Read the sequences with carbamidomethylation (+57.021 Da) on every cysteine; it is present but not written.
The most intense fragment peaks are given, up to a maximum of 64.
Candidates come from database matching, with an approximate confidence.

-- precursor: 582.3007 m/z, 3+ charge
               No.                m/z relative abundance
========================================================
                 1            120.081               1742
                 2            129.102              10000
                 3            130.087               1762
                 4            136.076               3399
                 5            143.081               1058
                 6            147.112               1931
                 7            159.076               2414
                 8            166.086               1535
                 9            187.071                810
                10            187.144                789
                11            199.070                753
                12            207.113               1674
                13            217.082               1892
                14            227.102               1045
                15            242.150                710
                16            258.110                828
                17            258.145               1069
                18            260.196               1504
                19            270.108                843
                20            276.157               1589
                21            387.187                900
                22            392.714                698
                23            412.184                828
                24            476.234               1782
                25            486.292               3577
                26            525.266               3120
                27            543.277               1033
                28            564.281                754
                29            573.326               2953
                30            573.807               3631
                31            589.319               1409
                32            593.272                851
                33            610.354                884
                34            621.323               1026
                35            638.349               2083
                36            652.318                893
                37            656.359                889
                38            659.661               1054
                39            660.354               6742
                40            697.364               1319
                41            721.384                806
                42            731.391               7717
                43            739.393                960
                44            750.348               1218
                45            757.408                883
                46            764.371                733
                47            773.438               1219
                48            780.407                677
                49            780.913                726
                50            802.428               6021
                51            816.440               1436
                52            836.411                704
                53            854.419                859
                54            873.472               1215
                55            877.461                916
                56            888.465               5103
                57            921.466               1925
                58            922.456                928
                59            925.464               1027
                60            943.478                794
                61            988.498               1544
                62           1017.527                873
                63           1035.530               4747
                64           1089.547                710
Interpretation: EGKDILTN[Deamidated]AAASSPELK - 0.99
Modified residues: deamidation on N8
Molecular formula: C74H125N19O29
Calculated monoisotopic mass: 1743.8891 Da
Precursor error: -5.0 ppm
Bonds covered: 12 of 16
Fragment matches:
129.102,y(1)-18
130.087,y(1)-17
143.081,int. AA
147.112,y(1)
159.076,a(2)
187.071,b(2)
199.070,int. TN[Deamidated]-18
217.082,int. TN[Deamidated]
227.102,int. PE
258.110,int. N[Deamidated]AA
260.196,y(2)
392.714,y(8)-18^2+
412.184,b(4)-18
486.292,y(4)
525.266,b(5)-18
543.277,b(5)
573.326,y(5)
638.349,b(6)-18
656.359,b(6)
660.354,y(6)
731.391,y(7)
739.393,b(7)-18
757.408,b(7)
802.428,y(8)
854.419,b(8)-18
873.472,y(9)
925.464,b(9)-18
943.478,b(9)
988.498,y(10)
1089.547,y(11)

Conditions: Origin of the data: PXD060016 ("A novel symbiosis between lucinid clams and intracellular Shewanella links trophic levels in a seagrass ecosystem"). Recorded for this sample: organism: Loripes orbiculatus with symbionts (Candidatus Thiodiazotropha taylori, Shewanella sp.); material: gill tissue; setting: intertidal seagrass sediment. Proteolysis: trypsin. The measurements used Q Exactive HF as the mass spectrometer and HCD for fragmentation.